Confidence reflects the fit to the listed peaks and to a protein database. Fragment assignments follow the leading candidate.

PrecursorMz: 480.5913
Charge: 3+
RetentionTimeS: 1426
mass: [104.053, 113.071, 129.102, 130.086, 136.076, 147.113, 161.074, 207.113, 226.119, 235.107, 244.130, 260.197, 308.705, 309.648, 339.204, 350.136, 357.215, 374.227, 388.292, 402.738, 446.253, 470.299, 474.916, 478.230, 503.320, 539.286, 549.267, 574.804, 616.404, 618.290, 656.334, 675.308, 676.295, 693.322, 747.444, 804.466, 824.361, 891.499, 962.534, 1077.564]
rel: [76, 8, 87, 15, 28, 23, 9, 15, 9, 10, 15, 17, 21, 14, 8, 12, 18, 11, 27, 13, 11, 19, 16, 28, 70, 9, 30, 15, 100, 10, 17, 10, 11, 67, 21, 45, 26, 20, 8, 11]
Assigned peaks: 147.113 (y1 +K), 260.197 (y2 +L), 388.292 (y3 +K), 503.320 (y4 +D), 616.404 (y5 +L), 308.705 (y5++), 747.444 (y6 +M), 374.227 (y6++), 804.466 (y7 +G), 402.738 (y7++), 891.499 (y8 +S), 446.253 (y8++), 962.534 (y9 +A), 1077.564 (y10 +D), 539.286 (y10++), 574.804 (y11++ +A), 656.334 (y12++ +Y), 478.230 (b4), 549.267 (b5 +A), 693.322 (b7 +SG), 824.361 (b8 +M), 129.102 (y1-H2O), 130.086 (y1-NH3), 618.290 (b6-H2O), 309.648 (b6-H2O++), 675.308 (b7-H2O), 676.295 (b7-NH3), 474.916 (p-NH3+++), 207.113 (YA-CO internal), 235.107 (YA internal), 244.130 (DK internal), 350.136 (YAD internal), 357.215 (LDK internal), 470.299 (LDKL internal), 104.053 (Imm-M), 136.076 (Imm-Y)
Rank 1: KYADASGMLDKLK (prob. 99%)
Modifications: none; Chemical formula: C63H106N16O20S; Calculated mass: 1438.7490 Da; Error: +2.1 ppm; Backbone bonds with an ion: 12 of 12; Protein: DNA gyrase subunit B (gyrB, F0RGC0); Organism: Cellulophaga lytica

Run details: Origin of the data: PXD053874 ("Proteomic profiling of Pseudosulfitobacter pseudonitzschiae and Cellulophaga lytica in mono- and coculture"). Organisms in this study: Cellulophaga lytica and Pseudosulfitobacter pseudonitzschiae. Sample conditions: material: cells from agar colonies; medium: RMAR agar (1.2% agar). Enzymatic digestion was performed using trypsin. Acquisition details: instrument Orbitrap Exploris 480, fragmentation HCD.